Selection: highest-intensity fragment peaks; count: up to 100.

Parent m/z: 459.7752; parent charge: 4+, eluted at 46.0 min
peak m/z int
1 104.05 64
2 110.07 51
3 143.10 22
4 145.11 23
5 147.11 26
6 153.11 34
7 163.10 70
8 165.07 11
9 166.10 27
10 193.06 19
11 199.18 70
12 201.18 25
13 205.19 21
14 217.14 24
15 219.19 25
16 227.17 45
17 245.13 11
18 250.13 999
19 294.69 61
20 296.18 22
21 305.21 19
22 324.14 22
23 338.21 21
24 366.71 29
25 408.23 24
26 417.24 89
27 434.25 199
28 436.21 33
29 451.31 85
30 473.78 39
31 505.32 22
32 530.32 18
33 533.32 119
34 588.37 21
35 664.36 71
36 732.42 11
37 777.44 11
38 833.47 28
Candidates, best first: unidentified
Measured neutral mass: 1835.072 Da

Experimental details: The protease used was trypsin. The measurements were made on Q Exactive.